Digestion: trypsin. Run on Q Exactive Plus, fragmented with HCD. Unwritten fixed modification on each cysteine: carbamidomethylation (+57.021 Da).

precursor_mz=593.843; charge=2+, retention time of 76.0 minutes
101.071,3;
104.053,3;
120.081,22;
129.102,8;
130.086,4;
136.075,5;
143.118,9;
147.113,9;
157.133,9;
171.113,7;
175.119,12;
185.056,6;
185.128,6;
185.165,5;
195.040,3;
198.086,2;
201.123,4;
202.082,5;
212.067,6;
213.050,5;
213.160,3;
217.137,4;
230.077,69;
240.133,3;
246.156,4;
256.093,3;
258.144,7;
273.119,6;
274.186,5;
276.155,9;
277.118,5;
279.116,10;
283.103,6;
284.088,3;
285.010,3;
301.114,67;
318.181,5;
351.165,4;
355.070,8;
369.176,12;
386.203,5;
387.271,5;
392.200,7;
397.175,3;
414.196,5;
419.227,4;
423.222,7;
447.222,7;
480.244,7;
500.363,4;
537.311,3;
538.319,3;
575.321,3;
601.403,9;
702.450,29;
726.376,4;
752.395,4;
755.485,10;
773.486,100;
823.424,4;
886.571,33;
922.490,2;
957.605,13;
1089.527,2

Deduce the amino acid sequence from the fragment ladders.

The precursor's neutral mass is 1185.671 Da, given m/z 593.843 and charge 2+.

y series | from C-terminus | start H2O + H+ (19.018):
y1 175.119: +156.101 = R
y2 274.186: +99.067 = V
y3 387.271: +113.085 = L/I
y5 601.403: +214.132 = perhaps L/I + T (order unknown)
y6 702.450: +101.047 = T
y7 773.486: +71.036 = A
y8 886.571: +113.085 = L/I
y9 957.605: +71.034 = A
Going from the last y ion to the whole peptide (MH+): 229.07 = perhaps D + N (order unknown)

b series, read from the N-terminus, beginning at a proton (1.007):
b2 230.077: +229.070 = perhaps D + N (order unknown)
b3 301.114: +71.037 = A
b4 414.196: +113.082 = L/I

That gives [229.070]ALAT[214.132]LVR; these steps do not settle the rest. Mass does not tell L from I, so L stands for either.

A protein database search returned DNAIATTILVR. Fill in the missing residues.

The gap of 229.070 is DN, calculated 229.070.
The gap of 214.132 is TI, calculated 214.132.
The peptide's calculated mass is 1185.672 Da.

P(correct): 0.99
What each peak is:
157.133 → int(AI-CO)
175.119 → y1
185.128 → int(AI)
185.165 → int(LV-CO)
202.082 → a2
212.067 → b2-H2O
213.050 → b2-NH3
213.160 → int(LV)
230.077 → b2
273.119 → a3
274.186 → y2
283.103 → b3-H2O
284.088 → b3-NH3
301.114 → b3
386.203 → a4
387.271 → y3
397.175 → b4-NH3
414.196 → b4
601.403 → y5
702.450 → y6
773.486 → y7
886.571 → y8
957.605 → y9